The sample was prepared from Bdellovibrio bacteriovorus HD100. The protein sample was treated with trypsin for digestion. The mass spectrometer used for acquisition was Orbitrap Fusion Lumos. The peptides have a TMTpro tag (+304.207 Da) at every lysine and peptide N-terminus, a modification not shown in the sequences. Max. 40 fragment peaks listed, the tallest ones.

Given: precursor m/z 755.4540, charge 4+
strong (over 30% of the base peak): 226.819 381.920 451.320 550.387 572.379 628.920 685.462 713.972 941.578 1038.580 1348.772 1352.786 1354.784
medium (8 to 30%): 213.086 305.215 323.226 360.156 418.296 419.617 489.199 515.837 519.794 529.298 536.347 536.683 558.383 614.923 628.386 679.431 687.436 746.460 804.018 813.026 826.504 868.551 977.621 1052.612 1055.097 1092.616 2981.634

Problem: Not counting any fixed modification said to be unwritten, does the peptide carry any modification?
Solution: The answer is no.

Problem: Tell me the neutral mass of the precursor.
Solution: Multiplying (m/z − 1.00728) by 4 gives a neutral mass of 3017.787 Da.

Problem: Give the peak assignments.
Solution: 451.32 (y1 +K), 550.39 (y2 +V), 679.43 (y3 +E), 826.50 (y4 +F), 1038.58 (y6 +PD), 519.79 (y6++), 515.84 (b4++), 572.38 (b5++ +L), 381.92 (b5+++), 628.92 (b6++ +I), 419.62 (b6+++), 685.46 (b7++ +L), 713.97 (b8++ +G), 813.03 (b10++ +PT), 941.58 (b12++ +QE), 804.02 (b10-H2O++), 213.09 (internal PD), 360.16 (internal PDF), 489.20 (internal PDFE), 305.22 (intact tag)

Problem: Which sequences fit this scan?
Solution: KVHGLILGPTQEVPDFEVK (confidence 99%)

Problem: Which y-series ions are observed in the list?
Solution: y1, y2, y3, y4 and y6.

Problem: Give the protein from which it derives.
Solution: Replication restart protein PriA (priA, Q6MGZ0), residues 43 to 61.